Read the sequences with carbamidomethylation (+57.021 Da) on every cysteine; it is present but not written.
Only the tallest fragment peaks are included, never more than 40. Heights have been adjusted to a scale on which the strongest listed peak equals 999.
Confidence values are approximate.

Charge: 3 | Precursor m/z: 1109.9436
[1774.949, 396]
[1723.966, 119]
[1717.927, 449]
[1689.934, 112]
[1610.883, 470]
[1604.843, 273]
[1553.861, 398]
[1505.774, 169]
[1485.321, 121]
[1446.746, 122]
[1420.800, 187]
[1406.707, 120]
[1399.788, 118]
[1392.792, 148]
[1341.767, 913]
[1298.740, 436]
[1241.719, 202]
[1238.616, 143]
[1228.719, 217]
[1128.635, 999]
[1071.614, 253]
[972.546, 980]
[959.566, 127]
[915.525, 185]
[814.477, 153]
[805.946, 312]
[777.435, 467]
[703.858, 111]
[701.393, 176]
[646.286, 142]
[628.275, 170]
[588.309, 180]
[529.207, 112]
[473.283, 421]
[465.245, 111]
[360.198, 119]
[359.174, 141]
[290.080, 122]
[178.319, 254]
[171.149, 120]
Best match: VVCEGTPEPLRPAVVIGPGTGLGVGTLLDLGAGR, probability 99%
Mods: only the fixed ones
Cleavages seen: 22 of 33
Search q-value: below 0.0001
Measured neutral mass: 3326.809 Da
Fragment matches:
* 360.198 = y4
* 473.283 = y5
* 588.309 = y6
* 701.393 = y7
* 814.477 = y8
* 915.525 = y9
* 972.546 = y10
* 1071.614 = y11
* 1128.635 = y12
* 1241.719 = y13
* 1298.740 = y14
* 1399.788 = y15
* 1553.861 = y17
* 777.435 = y17^2+
* 1610.883 = y18
* 805.946 = y18^2+
* 1723.966 = y19
* 1228.719 = y26^2+
* 1341.767 = y28^2+
* 1420.800 = y30^2+
* 1485.321 = y31^2+
* 359.174 = b3
* 646.286 = b6
* 1238.616 = b11
* 1406.707 = b13
* 703.858 = b13^2+
* 1505.774 = b14
* 1604.843 = b15
* 1717.927 = b16
* 1774.949 = b17
* 628.275 = b6-H2O
* 171.149 = a2
* 1689.934 = a16
* 290.080 = internal CE

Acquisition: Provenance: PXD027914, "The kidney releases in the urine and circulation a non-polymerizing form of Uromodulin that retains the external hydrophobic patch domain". Sample details: organism: Homo sapiens; method: Orbitrap Fusion Lumos, trypsin digest, EThcD. Proteins were subjected to digestion with trypsin. Precursor fragmentation: HCD.